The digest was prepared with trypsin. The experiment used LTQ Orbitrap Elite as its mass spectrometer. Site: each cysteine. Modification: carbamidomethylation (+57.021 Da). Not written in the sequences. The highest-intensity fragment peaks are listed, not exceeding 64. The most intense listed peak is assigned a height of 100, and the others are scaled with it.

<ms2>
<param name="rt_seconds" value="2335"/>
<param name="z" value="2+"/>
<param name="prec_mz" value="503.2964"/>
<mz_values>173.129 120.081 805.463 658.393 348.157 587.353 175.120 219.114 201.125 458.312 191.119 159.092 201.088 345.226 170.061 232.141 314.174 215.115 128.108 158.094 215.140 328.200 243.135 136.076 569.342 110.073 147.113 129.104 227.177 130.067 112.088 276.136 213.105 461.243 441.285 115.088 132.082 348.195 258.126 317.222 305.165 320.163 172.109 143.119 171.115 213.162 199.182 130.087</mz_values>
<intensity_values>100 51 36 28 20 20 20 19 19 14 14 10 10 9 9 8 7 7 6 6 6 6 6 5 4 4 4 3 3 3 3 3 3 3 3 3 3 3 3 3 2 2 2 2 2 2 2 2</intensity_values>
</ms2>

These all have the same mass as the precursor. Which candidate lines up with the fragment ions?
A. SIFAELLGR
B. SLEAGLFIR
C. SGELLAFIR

Answer: A, SIFAELLGR. Ion matches (b and y): 9 for A, 3 for B and 1 for C.

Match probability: 99%
Peak annotations: y1 = 175.12, y2 = 232.14, y3 = 345.23, y4 = 458.31, y5 = 587.35, y6 = 658.39, y7 = 805.46, b2 = 201.13, b3 = 348.20, y1-NH3 = 158.09, y2-NH3 = 215.12, y3-NH3 = 328.20, y4-NH3 = 441.29, y5-H2O = 569.34, a2 = 173.13, internal-LG-CO = 143.12, internal-LG = 171.12, internal-FA-CO = 191.12, internal-LL-CO = 199.18, internal-AE = 201.09, internal-EL-CO = 215.14, internal-FA = 219.11, internal-LL = 227.18, internal-EL = 243.14, internal-AEL = 314.17, internal-FAE = 348.16, internal-IFAE = 461.24, R-NH3 immonium = 112.09, F immonium = 120.08